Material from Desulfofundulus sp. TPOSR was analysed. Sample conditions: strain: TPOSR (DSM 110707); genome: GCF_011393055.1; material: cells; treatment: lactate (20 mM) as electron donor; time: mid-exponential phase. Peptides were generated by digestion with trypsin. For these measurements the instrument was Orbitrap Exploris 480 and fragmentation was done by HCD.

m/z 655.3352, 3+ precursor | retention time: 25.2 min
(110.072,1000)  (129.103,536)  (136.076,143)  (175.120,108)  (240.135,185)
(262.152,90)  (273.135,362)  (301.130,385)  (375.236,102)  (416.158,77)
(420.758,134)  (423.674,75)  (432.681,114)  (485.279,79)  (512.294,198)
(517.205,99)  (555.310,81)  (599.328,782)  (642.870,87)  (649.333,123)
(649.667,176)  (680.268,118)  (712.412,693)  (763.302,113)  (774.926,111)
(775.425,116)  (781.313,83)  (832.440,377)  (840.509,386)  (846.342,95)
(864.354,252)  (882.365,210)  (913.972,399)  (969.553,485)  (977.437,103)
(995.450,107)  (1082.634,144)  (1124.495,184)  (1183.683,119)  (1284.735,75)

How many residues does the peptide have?
Its length is 16 residues.

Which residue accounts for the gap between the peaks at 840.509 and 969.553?
The residue matching the gap of 129.044 is glutamate (E), residue mass 129.043.

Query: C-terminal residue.
Arginine [R].

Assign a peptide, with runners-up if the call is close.
HYDTYTTIEKISHLSR
Reliability: 0.99

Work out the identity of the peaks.
175.120	y1 +R
262.152	y2 +S
375.236	y3 +L
512.294	y4 +H
599.328	y5 +S
712.412	y6 +I
840.509	y7 +K
420.758	y7++
969.553	y8 +E
485.279	y8++
1082.634	y9 +I
1183.683	y10 +T
1284.735	y11 +T
642.870	y11++
774.926	y13++ +TY
832.440	y14++ +D
913.972	y15++ +Y
301.130	b2 +HY
416.158	b3 +D
517.205	b4 +T
680.268	b5 +Y
781.313	b6 +T
882.365	b7 +T
995.450	b8 +I
1124.495	b9 +E
763.302	b6-H2O
864.354	b7-H2O
432.681	b7-H2O++
977.437	b8-H2O
273.135	a2
649.333	precursor-H2O+++
649.667	precursor-NH3+++
110.072	imm H
136.076	imm Y
775.425	y13++ iso1

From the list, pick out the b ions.
b2, b3, b4, b5, b6, b7, b8 and b9.